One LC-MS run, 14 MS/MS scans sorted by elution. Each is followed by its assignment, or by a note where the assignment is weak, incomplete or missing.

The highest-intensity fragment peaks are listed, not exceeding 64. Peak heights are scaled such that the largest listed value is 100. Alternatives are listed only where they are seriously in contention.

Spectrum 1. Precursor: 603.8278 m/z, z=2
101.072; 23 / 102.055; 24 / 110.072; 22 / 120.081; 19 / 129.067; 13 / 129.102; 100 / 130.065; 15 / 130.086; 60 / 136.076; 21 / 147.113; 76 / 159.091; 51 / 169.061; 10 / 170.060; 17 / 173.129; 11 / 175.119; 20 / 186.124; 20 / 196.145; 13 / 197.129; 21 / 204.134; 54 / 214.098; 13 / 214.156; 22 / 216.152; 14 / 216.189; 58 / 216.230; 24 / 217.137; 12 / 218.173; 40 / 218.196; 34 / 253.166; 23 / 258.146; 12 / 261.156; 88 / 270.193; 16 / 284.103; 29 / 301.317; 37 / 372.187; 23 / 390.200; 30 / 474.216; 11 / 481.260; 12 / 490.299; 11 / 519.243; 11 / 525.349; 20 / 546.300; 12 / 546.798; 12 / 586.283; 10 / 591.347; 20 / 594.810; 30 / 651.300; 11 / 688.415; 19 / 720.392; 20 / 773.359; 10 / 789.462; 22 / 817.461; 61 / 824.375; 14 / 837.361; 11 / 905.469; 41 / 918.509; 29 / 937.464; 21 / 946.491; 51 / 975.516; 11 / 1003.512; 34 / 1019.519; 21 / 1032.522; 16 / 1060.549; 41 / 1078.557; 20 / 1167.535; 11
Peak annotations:
imm. E: 102.055
y1-18: 129.102
y1-17: 130.086
imm. Y: 136.076
y1: 147.113
y2-18: 186.124
y2: 204.134
b2-17: 253.166
y3: 261.156
b2: 270.193
y4-18: 372.187
y4: 390.200
y5: 519.243
b5: 525.349
b6: 688.415
a7: 789.462
b7: 817.461
y8: 824.375
a8: 918.509
y9: 937.464
b8: 946.491
b9: 1003.512
b10: 1060.549
What it could be:
* LRIAAYEEGGK, 0.99
Formula: C53H87N15O17 | Calculated mass: 1205.6404 Da | Intensity explained: 51%

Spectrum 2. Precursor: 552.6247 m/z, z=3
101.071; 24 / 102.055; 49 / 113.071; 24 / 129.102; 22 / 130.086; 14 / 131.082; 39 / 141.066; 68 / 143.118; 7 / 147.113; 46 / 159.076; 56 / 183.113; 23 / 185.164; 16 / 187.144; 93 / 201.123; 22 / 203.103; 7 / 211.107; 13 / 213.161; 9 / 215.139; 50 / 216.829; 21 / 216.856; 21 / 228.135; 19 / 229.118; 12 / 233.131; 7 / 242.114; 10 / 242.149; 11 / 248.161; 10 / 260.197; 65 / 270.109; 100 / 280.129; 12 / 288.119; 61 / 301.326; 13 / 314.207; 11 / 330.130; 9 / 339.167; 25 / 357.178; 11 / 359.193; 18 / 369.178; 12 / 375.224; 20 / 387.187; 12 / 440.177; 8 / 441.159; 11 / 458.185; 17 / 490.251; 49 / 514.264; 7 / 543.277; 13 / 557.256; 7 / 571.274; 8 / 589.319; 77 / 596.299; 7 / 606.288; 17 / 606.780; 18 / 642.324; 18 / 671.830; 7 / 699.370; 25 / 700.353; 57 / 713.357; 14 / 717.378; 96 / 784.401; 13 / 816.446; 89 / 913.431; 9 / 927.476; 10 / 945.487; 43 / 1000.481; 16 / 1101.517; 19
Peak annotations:
imm. Q: 101.071
imm. E: 102.055
y1-18: 129.102
y1-17: 130.086
y1: 147.113
a2: 187.144
b2: 215.139
y2: 248.161
int. SEA-18: 270.109
int. SEA: 288.119
b3: 314.207
y7^2: 357.178
y3-18: 359.193
y4: 514.264
y12-18^2: 606.288
y12-17^2: 606.780
y6: 642.324
y13^2: 671.830
y7: 713.357
y8: 784.401
y9: 913.431
y10: 1000.481
y11: 1101.517
What it could be:
* TLVLQTSEAAGAHETK, 0.99
Formula: C70H118N20O26 | Calculated mass: 1654.8526 Da | Intensity explained: 38% | Protein's organism: Mus musculus

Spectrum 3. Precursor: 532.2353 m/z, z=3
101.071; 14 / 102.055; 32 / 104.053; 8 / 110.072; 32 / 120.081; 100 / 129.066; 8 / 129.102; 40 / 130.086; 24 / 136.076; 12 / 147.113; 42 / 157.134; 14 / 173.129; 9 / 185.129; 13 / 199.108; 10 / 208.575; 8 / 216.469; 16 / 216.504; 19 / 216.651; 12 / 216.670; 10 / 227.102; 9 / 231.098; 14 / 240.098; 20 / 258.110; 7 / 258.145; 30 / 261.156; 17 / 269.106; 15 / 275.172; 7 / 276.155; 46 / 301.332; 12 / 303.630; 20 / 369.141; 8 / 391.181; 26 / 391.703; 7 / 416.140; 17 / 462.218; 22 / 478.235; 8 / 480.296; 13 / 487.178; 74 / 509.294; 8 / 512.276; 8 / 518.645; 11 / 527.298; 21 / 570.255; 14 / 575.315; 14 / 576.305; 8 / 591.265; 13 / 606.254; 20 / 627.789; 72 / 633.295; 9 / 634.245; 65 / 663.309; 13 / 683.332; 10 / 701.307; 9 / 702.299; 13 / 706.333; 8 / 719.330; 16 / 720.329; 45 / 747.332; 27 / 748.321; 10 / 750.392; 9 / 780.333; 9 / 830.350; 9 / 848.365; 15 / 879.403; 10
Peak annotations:
imm. Q: 101.071
imm. E: 102.055
imm. M: 104.053
imm. H: 110.072
imm. F: 120.081
y1-18: 129.102
y1-17: 130.086
y1: 147.113
b3^2: 208.575
int. EQ-18: 240.098
int. EQ: 258.110
y2-18: 258.145
b2: 269.106
y2: 276.155
y3: 391.181
b3: 416.140
y4: 462.218
b4: 487.178
y5: 591.265
a5: 606.254
b5: 634.245
b6-64: 683.332
y6-18: 701.307
y6-17: 702.299
y6: 719.330
b6: 747.332
y7-18: 830.350
y7: 848.365
What it could be:
* HMM(ox)AFIEQEAN(deam)EK, 0.98
Formula: C67H103N17O24S2 | Calculated mass: 1593.6803 Da | Intensity explained: 60%

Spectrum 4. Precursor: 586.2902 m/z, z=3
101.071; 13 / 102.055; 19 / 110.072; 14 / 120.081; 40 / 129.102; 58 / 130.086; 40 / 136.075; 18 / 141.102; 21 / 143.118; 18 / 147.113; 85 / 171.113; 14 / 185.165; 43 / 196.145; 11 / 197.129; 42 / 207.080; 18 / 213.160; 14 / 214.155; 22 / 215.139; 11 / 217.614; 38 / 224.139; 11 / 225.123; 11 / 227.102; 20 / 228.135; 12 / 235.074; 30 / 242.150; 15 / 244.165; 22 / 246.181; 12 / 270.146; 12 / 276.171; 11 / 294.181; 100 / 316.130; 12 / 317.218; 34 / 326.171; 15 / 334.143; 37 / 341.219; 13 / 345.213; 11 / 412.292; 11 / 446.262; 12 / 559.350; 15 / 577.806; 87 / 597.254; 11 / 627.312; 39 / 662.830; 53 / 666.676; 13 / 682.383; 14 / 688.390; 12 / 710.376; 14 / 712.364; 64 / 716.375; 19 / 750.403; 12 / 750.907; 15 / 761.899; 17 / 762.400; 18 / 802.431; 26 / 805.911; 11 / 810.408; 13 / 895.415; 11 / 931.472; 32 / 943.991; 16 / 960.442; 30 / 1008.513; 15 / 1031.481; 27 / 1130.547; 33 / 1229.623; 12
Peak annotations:
imm. E: 102.055
imm. F: 120.081
y1-18: 129.102
y1-17: 130.086
imm. Y: 136.075
y1: 147.113
a2: 207.080
b2: 235.074
b3-64: 270.146
y2-18: 276.171
y2: 294.181
b3-18: 316.130
b3: 334.143
y10^2: 627.312
y11^2: 662.830
y12^2: 712.364
y13^2: 761.899
y13^2 iso1: 762.400
What it could be:
* M(ox)SVVAPVREEYADFK, 0.90
Formula: C78H121N19O25S | Calculated mass: 1755.8502 Da | Intensity explained: 43% | Protein's organism: Mus musculus

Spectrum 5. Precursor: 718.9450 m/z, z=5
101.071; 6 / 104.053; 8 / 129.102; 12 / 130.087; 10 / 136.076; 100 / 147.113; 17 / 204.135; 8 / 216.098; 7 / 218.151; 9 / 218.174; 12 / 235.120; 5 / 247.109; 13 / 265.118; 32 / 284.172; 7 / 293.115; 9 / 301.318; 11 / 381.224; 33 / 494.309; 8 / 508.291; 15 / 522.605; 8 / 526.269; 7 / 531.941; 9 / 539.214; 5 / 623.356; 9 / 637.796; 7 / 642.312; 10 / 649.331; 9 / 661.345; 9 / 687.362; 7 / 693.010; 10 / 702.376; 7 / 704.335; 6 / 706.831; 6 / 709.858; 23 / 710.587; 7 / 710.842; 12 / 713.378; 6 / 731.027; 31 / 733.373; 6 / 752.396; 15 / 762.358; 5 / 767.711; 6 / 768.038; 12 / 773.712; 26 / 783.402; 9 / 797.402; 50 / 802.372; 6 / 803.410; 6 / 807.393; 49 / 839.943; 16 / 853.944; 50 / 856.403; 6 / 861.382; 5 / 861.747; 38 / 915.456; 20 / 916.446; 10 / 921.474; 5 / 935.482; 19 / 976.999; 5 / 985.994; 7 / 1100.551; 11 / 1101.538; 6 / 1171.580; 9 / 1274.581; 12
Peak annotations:
imm. Q: 101.071
imm. M: 104.053
y1-18: 129.102
y1-17: 130.087
imm. Y: 136.076
y1: 147.113
int. SQ: 216.098
int. PH: 235.120
int. YT-18: 247.109
int. YT: 265.118
y2: 284.172
int. YE: 293.115
y3: 381.224
y4: 494.309
b15^3: 531.941
y5: 623.356
y11^2: 637.796
b12^2: 661.345
b14^2: 733.373
y6: 752.396
b15^2: 797.402
b22^3: 807.393
b16^2: 853.944
y15^2: 861.382
y7: 915.456
b17^2: 935.482
b18-18^2: 976.999
b18^2: 985.994
y9: 1100.551
y10: 1171.580
y11: 1274.581
What it could be:
* TPVLPGRAREEN(deam)GSQLYTTNMCAGQYEELPHK, 0.85
Formula: C153H240N44O52S2 | Calculated mass: 3589.6930 Da | Intensity explained: 61% | Protein's organism: Mus musculus

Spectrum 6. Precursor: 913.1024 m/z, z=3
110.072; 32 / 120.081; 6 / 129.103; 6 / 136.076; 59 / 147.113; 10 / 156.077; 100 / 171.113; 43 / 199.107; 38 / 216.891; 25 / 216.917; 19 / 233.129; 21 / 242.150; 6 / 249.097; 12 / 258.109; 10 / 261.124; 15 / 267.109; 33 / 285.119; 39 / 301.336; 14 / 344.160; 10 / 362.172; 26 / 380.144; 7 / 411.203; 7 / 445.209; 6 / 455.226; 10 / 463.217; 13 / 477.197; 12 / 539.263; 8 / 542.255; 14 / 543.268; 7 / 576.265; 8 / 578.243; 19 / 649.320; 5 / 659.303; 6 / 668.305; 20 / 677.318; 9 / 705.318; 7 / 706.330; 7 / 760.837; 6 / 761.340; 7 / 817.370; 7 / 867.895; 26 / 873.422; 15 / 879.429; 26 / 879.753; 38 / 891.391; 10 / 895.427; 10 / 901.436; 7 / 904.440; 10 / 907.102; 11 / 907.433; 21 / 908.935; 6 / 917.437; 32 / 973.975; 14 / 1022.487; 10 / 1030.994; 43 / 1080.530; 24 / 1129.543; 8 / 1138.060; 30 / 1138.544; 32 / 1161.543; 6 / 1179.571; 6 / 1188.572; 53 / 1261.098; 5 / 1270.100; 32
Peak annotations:
imm. H: 110.072
imm. Y: 136.076
y1: 156.077
a2: 171.113
b2: 199.107
int. PY-28: 233.129
int. PY: 261.124
y2-18: 267.109
y2: 285.119
b3-18: 344.160
b3: 362.172
int. YTD: 380.144
b4-18: 445.209
y4: 455.226
b4: 463.217
int. PYTD: 477.197
y5: 542.255
int. PYTDV: 576.265
b5: 578.243
a6: 649.320
b6-18: 659.303
b6: 677.318
y6: 705.318
y13^2: 760.837
y13^2 iso1: 761.340
y14^2: 817.370
y15^2: 867.895
y8: 891.391
b8: 904.440
precursor-18^3: 907.102
precursor-17^3: 907.433
y16-17^2: 908.935
y16^2: 917.437
y17^2: 973.975
y18-17^2: 1022.487
y18^2: 1030.994
y19^2: 1080.530
y20-17^2: 1129.543
y20^2: 1138.060
b21-18^2: 1161.543
y21-18^2: 1179.571
y21^2: 1188.572
y22-18^2: 1261.098
y22^2: 1270.100
What it could be:
* TPYTDVNIVTIRENTEGEYSGIEH, 0.99
Formula: C118H181N31O44 | Calculated mass: 2736.2879 Da | Intensity explained: 76% | Protein's organism: Mus musculus

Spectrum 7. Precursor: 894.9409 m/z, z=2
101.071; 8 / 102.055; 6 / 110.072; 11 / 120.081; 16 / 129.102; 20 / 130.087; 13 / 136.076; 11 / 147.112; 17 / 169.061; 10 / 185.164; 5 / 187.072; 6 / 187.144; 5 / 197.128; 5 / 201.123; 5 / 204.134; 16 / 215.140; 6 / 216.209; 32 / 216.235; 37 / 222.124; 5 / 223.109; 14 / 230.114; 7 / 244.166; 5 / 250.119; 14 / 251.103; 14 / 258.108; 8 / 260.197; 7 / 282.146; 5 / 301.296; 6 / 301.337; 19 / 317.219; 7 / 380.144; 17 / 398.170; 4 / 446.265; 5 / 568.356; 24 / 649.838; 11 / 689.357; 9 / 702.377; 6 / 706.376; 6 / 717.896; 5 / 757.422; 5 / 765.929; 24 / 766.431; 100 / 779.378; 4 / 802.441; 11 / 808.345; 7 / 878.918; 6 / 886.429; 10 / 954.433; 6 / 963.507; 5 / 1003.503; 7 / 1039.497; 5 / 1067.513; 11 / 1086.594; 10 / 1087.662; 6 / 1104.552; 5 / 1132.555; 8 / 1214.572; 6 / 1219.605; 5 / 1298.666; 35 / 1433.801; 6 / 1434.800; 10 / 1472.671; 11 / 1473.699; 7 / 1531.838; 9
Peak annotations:
imm. Q: 101.071
imm. E: 102.055
imm. F: 120.081
y1-18: 129.102
y1-17: 130.087
imm. Y: 136.076
y1: 147.112
y2: 204.134
y3: 317.219
y4: 446.265
precursor-17^2: 886.429
b7: 954.433
y8: 963.507
b8: 1067.513
b9: 1214.572
b11: 1472.671
What it could be:
* RFTEEYQLFEELGK, 0.99
Formula: C82H121N19O26 | Calculated mass: 1787.8730 Da | Intensity explained: 23% | Protein's organism: Mus musculus

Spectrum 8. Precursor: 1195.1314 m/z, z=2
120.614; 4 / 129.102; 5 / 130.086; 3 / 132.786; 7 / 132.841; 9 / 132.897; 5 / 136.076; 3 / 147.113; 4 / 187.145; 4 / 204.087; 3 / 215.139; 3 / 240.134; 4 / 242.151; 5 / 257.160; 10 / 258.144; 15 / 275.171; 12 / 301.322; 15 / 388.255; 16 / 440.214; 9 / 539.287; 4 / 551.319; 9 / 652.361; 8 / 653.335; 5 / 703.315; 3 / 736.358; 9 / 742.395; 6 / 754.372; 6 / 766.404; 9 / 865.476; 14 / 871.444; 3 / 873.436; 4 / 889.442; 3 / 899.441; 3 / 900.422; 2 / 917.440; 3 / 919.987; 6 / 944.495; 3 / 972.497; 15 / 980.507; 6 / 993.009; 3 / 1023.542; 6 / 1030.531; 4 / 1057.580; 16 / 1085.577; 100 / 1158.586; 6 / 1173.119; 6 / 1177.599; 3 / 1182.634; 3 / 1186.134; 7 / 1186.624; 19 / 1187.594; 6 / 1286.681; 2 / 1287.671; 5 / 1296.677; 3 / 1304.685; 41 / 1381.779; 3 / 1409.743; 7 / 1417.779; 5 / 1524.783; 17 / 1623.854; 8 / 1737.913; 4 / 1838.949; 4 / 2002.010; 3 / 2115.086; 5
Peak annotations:
y1-18: 129.102
y1-17: 130.086
imm. Y: 136.076
y1: 147.113
a2: 187.145
b2: 215.139
int. LQ: 242.151
y2-18: 257.160
y2-17: 258.144
y2: 275.171
y3: 388.255
int. PGGID: 440.214
int. PGGIDV: 539.287
y4: 551.319
y5: 652.361
b7: 742.395
b15-17^2: 754.372
y6: 766.404
y7: 865.476
b8: 873.436
b18^2: 919.987
a9: 944.495
b9: 972.497
y8: 980.507
b19-17^2: 993.009
y19^2: 1023.542
a10: 1057.580
b10: 1085.577
b11: 1182.634
precursor-18^2: 1186.134
precursor-17^2: 1186.624
y12-18: 1286.681
y12-17: 1287.671
b13: 1296.677
y12: 1304.685
b14: 1409.743
y13: 1417.779
b15: 1524.783
b16: 1623.854
b17: 1737.913
b18: 1838.949
b19: 2002.010
b20: 2115.086
What it could be:
* TIEANGRMVIPGGIDVNTYLQK, 0.99
Formula: C104H173N29O33S | Calculated mass: 2388.2471 Da | Intensity explained: 81% | Protein's organism: Mus musculus

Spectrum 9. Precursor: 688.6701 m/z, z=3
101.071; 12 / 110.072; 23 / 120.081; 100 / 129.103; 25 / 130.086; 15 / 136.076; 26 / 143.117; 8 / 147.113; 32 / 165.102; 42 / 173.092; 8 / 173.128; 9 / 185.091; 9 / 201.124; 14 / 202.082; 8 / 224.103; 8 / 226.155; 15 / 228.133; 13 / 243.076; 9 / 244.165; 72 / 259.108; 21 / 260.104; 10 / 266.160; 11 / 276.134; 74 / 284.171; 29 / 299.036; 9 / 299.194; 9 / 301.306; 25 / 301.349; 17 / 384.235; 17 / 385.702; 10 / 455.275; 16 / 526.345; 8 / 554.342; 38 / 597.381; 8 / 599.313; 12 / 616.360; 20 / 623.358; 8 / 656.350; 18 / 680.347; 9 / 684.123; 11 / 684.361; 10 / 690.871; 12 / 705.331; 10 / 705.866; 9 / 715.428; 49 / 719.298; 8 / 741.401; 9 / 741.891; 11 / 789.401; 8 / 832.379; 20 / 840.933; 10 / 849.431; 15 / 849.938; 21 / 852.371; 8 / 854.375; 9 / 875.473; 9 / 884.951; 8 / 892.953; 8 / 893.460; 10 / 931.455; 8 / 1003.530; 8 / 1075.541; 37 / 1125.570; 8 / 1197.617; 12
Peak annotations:
imm. Q: 101.071
imm. H: 110.072
imm. F: 120.081
y1-18: 129.103
y1-17: 130.086
y1: 147.113
y2-18: 226.155
y2: 244.165
b2-17: 259.108
b2: 276.134
y12^2: 680.347
int. PCHFSF: 719.298
b15^2: 854.375
y7: 875.473
y9: 1075.541
What it could be:
* FQISNN(deam)GQVPCHFSFIPK, 0.75
* FQISN(deam)NGQVPCHFSFIPK, 0.10
Too few site-determining ions to place the modification firmly.
Protein's organism: Mus musculus

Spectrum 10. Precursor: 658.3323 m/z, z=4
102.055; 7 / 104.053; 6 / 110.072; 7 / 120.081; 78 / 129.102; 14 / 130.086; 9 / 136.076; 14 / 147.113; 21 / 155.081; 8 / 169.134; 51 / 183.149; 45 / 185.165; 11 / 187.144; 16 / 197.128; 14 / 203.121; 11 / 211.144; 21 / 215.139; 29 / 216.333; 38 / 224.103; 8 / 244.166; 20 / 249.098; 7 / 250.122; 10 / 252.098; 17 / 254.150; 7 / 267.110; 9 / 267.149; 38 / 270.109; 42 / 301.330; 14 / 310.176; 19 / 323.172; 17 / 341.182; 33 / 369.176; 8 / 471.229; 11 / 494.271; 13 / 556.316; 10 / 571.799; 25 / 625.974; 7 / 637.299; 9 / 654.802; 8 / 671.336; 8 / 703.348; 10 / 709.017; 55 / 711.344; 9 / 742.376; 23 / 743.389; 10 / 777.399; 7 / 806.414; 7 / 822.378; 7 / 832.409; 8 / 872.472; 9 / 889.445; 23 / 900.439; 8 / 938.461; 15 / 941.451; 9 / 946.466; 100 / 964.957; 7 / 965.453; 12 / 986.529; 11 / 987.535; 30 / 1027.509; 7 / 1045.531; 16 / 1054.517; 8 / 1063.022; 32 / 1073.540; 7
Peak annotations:
imm. E: 102.055
imm. H: 110.072
imm. F: 120.081
y1-18: 129.102
y1-17: 130.086
y1: 147.113
y2: 250.122
a2: 267.149
y18^3: 709.017
y15^2: 900.439
y16^2: 964.957
y16^2 iso1: 965.453
b16-18^2: 987.535
y18-17^2: 1054.517
y18^2: 1063.022
What it could be:
* FFPIPVEHLEEEIRVRSADDCK at M+1, 0.60

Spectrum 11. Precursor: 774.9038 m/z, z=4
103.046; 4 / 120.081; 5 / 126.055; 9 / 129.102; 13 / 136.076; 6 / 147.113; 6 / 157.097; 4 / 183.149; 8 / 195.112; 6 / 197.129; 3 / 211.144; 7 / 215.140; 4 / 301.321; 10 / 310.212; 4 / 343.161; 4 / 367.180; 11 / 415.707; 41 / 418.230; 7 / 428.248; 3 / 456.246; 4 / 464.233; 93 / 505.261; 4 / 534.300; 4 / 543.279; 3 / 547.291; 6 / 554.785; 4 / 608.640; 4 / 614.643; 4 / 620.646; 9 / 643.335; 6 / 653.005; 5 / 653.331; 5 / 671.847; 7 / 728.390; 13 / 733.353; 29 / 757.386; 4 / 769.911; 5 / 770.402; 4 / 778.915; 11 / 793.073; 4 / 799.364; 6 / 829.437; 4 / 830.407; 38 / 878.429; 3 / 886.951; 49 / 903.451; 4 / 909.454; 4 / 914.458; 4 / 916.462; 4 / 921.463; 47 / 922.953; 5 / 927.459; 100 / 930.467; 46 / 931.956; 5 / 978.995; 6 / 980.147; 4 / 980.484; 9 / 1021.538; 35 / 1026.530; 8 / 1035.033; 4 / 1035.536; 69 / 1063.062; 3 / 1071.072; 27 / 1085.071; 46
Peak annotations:
y1-18: 129.102
y1: 147.113
int. PI-28: 183.149
int. PP: 195.112
int. VP: 197.129
int. PI: 211.144
int. LT: 215.140
int. PIV: 310.212
y7^2: 367.180
y8^2: 415.707
y4: 418.230
y9^2: 464.233
y5: 505.261
b9^2: 534.300
b17^3: 620.646
b11^2: 643.335
b12^2: 671.847
b13^2: 728.390
y7: 733.353
b14-18^2: 769.911
b14^2: 778.915
b15^2: 829.437
y8: 830.407
b16-17^2: 878.429
b16^2: 886.951
y9-18: 909.454
b17-18^2: 921.463
y9: 927.459
b17^2: 930.467
b18^2: 978.995
y10: 1026.530
b19^2: 1035.536
b20^2: 1085.071
What it could be:
* RREAEALLQSMGLTTDSPIVPPPMSPSSK at M+1, 0.99
Formula: C132H223N37O44S2 | Calculated mass: 3094.5791 Da | Intensity explained: 78% | Protein's organism: Mus musculus

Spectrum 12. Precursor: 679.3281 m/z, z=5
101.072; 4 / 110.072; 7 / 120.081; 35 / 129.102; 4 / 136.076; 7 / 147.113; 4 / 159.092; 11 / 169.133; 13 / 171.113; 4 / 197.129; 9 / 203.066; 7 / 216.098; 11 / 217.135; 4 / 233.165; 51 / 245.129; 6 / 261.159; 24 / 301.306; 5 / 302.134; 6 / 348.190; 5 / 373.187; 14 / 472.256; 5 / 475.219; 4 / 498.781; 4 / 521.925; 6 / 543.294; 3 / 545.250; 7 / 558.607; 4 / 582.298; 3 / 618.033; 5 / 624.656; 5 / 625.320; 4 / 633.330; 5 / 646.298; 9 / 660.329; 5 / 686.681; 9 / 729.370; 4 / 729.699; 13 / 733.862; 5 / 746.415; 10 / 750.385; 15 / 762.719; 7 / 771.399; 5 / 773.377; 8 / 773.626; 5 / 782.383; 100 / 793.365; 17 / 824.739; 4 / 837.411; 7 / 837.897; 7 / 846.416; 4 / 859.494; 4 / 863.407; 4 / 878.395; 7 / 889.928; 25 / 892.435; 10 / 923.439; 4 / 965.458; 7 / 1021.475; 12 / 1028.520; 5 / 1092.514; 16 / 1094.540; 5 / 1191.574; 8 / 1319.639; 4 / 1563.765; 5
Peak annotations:
imm. Q: 101.072
imm. H: 110.072
y1-18: 129.102
imm. Y: 136.076
y1: 147.113
imm. W: 159.092
b2: 203.066
b3: 302.134
y9^2: 498.781
y16^3: 624.656
y6: 633.330
y17^3: 686.681
y18^3: 729.699
y7: 746.415
y19^3: 762.719
y20^3: 824.739
y8: 859.494
y24^3: 965.458
What it could be:
* SDVPVYDGSWVEWYMRAQPEHIISEGRGK at M+1, 0.80
* SDVPVYDGSWVEWYMRAQ(deam)PEHIISEGRGK, 0.15
A deamidated peptide is hard to tell from a heavier isotope of the unmodified one.
Protein's organism: Mus musculus

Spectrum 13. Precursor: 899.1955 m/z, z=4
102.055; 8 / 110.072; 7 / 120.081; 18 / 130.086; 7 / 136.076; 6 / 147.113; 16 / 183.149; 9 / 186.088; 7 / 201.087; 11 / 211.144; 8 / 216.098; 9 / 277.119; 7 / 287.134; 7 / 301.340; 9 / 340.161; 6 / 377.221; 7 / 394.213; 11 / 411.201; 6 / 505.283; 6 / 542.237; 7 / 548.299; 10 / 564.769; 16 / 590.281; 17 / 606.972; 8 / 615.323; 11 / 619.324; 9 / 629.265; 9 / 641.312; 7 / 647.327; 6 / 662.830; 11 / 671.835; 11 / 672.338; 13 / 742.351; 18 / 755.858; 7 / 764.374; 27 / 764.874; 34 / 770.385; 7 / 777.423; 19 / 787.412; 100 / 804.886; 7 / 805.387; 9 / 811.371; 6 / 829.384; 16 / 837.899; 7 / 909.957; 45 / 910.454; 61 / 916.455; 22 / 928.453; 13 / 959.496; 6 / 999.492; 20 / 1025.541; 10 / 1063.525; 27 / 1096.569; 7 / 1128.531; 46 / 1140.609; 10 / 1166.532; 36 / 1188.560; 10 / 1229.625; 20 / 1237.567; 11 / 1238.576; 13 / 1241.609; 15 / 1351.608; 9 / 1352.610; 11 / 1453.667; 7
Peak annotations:
imm. E: 102.055
imm. F: 120.081
y1-17: 130.086
imm. Y: 136.076
y1: 147.113
int. PNQ: 340.161
y4: 548.299
int. PLYTD: 590.281
y15^3: 606.972
y10^2: 615.323
b14-17^2: 755.858
b14^2: 764.374
b14^2 iso1: 764.874
y13^2: 804.886
y13^2 iso1: 805.387
b15-17^2: 829.384
b15^2: 837.899
y15^2: 909.957
y15^2 iso1: 910.454
b9-17: 928.453
y16^2: 959.496
b11: 1188.560
y10: 1229.625
What it could be:
* SSSGM(ox)PIRIENPNQFVPLYTDPQEVLDMRNK at M+2, 0.80
* SSSGMP(ox)IRIENPNQFVPLYTDPQEVLDMRNK at M+2, 0.10
Too few site-determining ions to place the modification firmly.
Protein's organism: Mus musculus

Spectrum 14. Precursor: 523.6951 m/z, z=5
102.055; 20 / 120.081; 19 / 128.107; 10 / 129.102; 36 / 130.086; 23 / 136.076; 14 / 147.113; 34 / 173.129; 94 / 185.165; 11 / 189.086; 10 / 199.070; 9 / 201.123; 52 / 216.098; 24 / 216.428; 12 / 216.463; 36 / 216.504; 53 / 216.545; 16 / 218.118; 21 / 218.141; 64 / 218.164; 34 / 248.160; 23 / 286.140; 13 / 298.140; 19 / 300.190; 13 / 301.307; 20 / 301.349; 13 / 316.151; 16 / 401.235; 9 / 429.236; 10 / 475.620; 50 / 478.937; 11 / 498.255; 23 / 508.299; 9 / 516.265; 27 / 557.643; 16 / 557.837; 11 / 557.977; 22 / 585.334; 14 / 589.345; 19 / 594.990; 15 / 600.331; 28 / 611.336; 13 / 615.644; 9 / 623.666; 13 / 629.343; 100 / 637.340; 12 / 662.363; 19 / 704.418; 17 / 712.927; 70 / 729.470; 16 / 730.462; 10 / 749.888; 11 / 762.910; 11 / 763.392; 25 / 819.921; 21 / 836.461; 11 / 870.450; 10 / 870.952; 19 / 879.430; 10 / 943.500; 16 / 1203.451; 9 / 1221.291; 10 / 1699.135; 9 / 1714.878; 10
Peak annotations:
imm. F: 120.081
y1-18: 129.102
y1-17: 130.086
y1: 147.113
a2: 173.129
b2: 201.123
int. SQ: 216.098
y2: 248.160
int. VTD-18: 298.140
b3: 300.190
int. VTD: 316.151
b4: 401.235
int. IVTD: 429.236
y12^3: 475.620
b5-18: 498.255
b5: 516.265
y14^3: 557.643
y14^3 iso1: 557.977
y15^3: 600.331
b6-18: 611.336
b6: 629.343
y17^3: 662.363
y12-17^2: 704.418
y12^2: 712.927
b9: 943.500
What it could be:
* SIVTDLVSQMDPHGRRTIFVLTK at M+1, 0.90
Formula: C115H193N33O34S | Calculated mass: 2612.4108 Da | Intensity explained: 54%

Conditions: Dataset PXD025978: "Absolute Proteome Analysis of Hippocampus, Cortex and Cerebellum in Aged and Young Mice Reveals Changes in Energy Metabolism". This sample is of Mus musculus origin. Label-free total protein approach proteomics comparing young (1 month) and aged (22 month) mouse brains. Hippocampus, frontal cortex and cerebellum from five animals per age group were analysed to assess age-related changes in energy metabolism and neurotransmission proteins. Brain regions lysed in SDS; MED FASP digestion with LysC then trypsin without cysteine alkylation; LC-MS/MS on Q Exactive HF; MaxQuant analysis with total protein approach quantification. The peptides result from digestion with trypsin. Instrument: Q Exactive HF (fragmentation by HCD).